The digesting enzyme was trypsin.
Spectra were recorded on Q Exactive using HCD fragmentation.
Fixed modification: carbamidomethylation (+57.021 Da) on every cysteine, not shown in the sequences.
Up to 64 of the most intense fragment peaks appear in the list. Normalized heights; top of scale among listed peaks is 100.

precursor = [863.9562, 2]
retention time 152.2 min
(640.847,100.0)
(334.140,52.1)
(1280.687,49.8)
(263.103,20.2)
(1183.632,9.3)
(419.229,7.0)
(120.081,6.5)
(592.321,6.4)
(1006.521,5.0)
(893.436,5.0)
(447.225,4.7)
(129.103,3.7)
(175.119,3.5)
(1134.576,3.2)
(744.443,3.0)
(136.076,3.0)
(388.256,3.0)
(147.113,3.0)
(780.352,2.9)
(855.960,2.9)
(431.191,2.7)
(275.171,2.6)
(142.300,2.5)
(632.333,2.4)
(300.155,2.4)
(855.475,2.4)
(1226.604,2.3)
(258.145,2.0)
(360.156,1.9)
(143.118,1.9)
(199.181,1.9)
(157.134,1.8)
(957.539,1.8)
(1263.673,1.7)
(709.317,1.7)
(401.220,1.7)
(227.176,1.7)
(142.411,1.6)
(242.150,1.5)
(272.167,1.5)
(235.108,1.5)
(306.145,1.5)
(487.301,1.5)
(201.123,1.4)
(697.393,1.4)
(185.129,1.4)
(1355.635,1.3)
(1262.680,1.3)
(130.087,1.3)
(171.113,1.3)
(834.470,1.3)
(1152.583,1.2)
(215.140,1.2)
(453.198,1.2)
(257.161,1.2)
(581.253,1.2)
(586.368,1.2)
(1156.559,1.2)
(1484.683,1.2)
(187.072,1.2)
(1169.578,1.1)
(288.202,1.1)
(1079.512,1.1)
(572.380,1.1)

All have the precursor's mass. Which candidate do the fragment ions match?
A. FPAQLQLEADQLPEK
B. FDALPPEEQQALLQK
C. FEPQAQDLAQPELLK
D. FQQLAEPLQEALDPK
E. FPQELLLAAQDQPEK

Answer: B (FDALPPEEQQALLQK). Matched b and y fragment ions: 1 for A, 13 for B, 1 for C, 1 for D and 1 for E.

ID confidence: 99%
Assignments:
120.081: immonium F
129.103: y1-18
130.087: y1-17
147.113: y1
157.134: int AL-28
185.129: int AL
187.072: int DA
199.181: int LL-28
227.176: int LL
235.108: a2
242.150: int LQ
257.161: y2-18
258.145: y2-17
263.103: b2
275.171: y2
300.155: int DAL
306.145: a3
334.140: b3
388.256: y3
419.229: a4
447.225: b4
453.198: int PPEE
572.380: y5
581.253: int PPEEQ
592.321: y10^2
632.333: y11-17^2
640.847: y11^2
697.393: y12^2
709.317: int PPEEQQ
957.539: y8
1183.632: y10
1262.680: y11-18
1263.673: y11-18 M+1
1280.687: y11